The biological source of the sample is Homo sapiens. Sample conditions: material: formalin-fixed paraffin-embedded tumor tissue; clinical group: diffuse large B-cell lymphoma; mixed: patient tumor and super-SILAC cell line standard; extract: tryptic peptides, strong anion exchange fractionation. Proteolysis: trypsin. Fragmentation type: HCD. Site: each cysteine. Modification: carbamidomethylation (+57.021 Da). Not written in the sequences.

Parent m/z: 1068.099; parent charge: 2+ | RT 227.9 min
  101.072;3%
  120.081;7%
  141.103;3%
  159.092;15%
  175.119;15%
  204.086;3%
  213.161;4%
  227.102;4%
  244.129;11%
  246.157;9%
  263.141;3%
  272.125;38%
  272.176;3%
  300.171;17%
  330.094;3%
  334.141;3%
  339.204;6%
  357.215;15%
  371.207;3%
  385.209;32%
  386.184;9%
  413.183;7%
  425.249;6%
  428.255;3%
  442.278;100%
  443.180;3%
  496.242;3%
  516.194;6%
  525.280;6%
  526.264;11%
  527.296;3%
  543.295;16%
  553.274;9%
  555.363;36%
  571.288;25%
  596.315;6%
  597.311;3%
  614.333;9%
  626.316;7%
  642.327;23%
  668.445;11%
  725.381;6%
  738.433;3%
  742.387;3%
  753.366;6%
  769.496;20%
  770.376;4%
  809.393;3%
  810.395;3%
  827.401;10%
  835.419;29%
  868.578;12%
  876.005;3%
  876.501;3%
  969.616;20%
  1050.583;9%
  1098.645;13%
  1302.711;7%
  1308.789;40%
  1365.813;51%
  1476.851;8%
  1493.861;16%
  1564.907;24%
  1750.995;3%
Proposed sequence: N[+0.9840]GVLWAQGPLETVTLLPVAR
ID confidence: 99%
PTMs: deamidation on N1 | Chemical formula: C98H159N25O28 | Calculated mass: 2134.1786 Da | From protein: Sialoadhesin (SIGLEC1, Q9BZZ2) | Organism: Homo sapiens | Measured neutral mass: 2134.183 Da
Annotated peaks: Q immonium (101.072), W immonium (159.092), y1+ (175.119), int. VL (213.161), a3+ (244.129), y2+ (246.157), b3+ (272.125), int. LW-CO (272.176), int. LW (300.171), a4+ (357.215), int. LWA (371.207), b4+ (385.209), int. WAQ (386.184), y4-NH3+ (425.249), y4+ (442.278), a5+ (543.295), b5-H2O+ (553.274), y5+ (555.363), b5+ (571.288), a6+ (614.333), b6+ (642.327), y6+ (668.445), y14-H2O++ (738.433), a7+ (742.387), b7-NH3+ (753.366), y7+ (769.496), b7+ (770.376), b8-H2O+ (809.393), b8+ (827.401), y16++ (876.005), y16++ iso1 (876.501), y9+ (969.616), y10+ (1098.645), y12+ (1308.789), y13+ (1365.813), y14-NH3+ (1476.851), y14+ (1493.861), y15+ (1564.907), y16+ (1750.995)